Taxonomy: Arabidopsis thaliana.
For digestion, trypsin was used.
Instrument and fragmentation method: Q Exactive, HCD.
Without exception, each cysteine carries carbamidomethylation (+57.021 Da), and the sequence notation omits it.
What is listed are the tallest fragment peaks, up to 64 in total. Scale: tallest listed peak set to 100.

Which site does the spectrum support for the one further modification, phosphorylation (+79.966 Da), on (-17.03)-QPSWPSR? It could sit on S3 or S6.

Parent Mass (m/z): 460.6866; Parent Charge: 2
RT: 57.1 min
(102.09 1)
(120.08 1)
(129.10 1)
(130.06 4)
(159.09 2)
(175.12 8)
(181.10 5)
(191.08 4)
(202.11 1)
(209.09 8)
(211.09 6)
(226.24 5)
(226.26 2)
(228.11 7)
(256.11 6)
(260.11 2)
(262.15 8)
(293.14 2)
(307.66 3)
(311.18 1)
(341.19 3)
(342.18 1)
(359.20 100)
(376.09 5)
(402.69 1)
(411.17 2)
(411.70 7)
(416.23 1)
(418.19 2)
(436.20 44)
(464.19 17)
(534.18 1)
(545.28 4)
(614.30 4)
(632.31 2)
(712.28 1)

S3, not S6, is consistent with y(2) at 262.15, y(3) at 359.20 and b(3) at 376.09. S3 is the modified position, so the peptide reads (-17.03)-QPS(+79.97)WPSR.

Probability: 99%
Assigned peaks: 159.09 is imm W, 175.12 is y(1), 181.10 is a(2), 191.08 is b(2)-H2O, 209.09 is b(2), 262.15 is y(2), 307.66 is y(5)-H3PO4 2+, 341.19 is y(3)-H2O, 342.18 is y(3)-NH3, 359.20 is y(3), 376.09 is b(3), 411.70 is precursor-H3PO4 2+, 464.19 is b(4)-H3PO4, 545.28 is y(4), 614.30 is y(5)-H3PO4, 712.28 is y(5)